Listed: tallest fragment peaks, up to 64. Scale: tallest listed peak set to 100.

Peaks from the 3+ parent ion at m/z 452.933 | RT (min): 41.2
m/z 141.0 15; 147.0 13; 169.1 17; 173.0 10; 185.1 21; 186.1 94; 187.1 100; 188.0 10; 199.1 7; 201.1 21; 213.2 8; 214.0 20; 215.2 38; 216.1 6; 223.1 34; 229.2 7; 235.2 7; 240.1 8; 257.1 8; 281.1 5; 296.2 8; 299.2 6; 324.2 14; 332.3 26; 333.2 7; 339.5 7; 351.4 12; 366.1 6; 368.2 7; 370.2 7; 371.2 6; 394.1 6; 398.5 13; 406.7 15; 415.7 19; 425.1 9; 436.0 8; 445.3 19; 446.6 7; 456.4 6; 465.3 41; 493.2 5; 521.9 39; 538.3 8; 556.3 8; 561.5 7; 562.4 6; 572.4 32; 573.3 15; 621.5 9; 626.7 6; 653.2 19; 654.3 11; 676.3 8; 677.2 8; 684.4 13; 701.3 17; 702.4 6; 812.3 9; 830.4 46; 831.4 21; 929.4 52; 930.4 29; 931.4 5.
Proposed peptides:
#1 NVTLVEQQLGKK (confidence 0.99)
Formula: C59H105N17O19 | Calculated monoisotopic mass: 1355.7773 Da | Cleavages seen: 9 of 11 | Protein match: Pyruvate, phosphate dikinase (ppdK, D6GPQ7) | Protein positions: 68-79 | Measured neutral mass: 1355.777 Da
Ion assignments:
y1 147.0
a2 186.1
b2 214.0
y4++ 223.1
y2-H2O 257.1
y3 332.3
y6++ 351.4
y7-H2O++ 406.7
y7++ 415.7
y4 445.3
y8++ 465.3
y9++ 521.9
y5-NH3 556.3
y10++ 572.4
y5 573.3
y6 701.3
y6 isotope 702.4
y7 830.4
y7 isotope 831.4
y8 929.4
y8 isotope 930.4

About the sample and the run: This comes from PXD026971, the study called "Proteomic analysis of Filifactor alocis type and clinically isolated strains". Sample origin: Filifactor alocis. Sample conditions: material: cells; medium: fastidious anaerobe agar; time: 3 days; extract: tryptic digest (PreOmics iST). Enzyme: trypsin. Precursors were fragmented using HCD; instrument: Orbitrap Fusion. Fragment m/z values are accurate only to about 0.5.